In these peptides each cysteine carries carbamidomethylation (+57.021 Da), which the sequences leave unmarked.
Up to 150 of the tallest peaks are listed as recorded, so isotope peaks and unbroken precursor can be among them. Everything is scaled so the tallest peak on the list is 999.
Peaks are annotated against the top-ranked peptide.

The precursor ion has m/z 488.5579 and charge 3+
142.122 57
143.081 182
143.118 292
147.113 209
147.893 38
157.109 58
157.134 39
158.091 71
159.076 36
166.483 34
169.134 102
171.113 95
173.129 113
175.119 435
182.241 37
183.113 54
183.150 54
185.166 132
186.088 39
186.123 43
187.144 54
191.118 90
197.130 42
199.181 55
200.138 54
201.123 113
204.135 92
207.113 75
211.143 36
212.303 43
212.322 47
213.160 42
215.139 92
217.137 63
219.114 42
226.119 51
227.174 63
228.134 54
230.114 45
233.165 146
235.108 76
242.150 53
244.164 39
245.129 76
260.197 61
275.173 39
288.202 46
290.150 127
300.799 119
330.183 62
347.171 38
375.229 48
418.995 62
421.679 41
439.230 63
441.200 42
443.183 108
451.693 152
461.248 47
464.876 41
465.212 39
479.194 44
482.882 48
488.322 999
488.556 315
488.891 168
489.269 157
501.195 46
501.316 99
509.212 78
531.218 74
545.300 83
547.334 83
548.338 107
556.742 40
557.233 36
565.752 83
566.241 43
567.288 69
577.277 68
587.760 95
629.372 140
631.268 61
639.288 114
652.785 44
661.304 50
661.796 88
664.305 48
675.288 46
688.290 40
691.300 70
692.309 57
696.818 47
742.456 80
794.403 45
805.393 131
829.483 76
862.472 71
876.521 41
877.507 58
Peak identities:
| m/z | ion |
|---|---|
| 175.119 | y1 |
| 439.230 | y3 |
| 567.288 | y4 |
| 531.218 | y8 2+ |
| 587.760 | y9 2+ |
| 661.304 | y10 2+ |
| 441.200 | y10 3+ |
| 696.818 | y11 2+ |
| 464.876 | y11 3+ |
| 143.081 | b2 |
| 290.150 | b3 |
| 157.109 | y1-H2O |
| 158.091 | y1-NH3 |
| 664.305 | y5-NH3 |
| 652.785 | y10-NH3 2+ |
| 482.882 | prec-NH3 3+ |
| 488.556 | prec 3+ |
| 465.212 | y11 3+ 13C |
| 488.891 | prec 3+ 13C |
Candidates, best first: {"AAFIDNLNQYTR + a calcium ion in place of two protons (+37.947 Da) (site open)": "90%"}

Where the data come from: Origin (species): Rattus norvegicus. Sample conditions: strain: Sprague-Dawley; material: liver; treatment: none (standard diet alone); dose: 0 mg/kg body weight; medium: standard diet; time: 12 weeks. Protease: trypsin. Instrument = Q Exactive; fragmentation = HCD.